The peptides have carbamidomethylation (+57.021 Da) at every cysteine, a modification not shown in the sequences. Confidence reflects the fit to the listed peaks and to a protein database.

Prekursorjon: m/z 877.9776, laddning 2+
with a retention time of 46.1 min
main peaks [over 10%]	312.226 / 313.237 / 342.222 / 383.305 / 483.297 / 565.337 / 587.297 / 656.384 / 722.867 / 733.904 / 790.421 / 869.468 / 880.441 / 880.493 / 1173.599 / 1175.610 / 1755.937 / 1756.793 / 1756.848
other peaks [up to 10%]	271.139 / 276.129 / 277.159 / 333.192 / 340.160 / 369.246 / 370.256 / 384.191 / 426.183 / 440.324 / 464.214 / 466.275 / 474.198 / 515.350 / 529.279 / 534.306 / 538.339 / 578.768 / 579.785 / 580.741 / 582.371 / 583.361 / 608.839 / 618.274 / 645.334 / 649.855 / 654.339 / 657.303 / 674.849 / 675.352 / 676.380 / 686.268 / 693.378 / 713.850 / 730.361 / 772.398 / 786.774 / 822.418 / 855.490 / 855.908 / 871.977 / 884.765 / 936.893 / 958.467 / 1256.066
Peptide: VLVVGNPANTN(deam)CLIAAK 0.45 or VLVVGNPAN(deam)TNCLIAAK 0.05
Interpreted peaks, assuming the first:
  312.226 b3
  515.350 y5
  565.337 b6-17
  582.371 b6
  587.297 y11(2+)
  713.850 y14-17(2+)
  790.421 y7
  869.468 p-17(2+)
  1173.599 y11

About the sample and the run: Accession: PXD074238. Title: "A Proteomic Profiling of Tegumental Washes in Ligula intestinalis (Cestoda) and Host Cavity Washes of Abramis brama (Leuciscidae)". Sample details: extract: PBS wash with protease inhibitors. Proteolysis was carried out with trypsin. Instrument of acquisition: timsTOF Pro.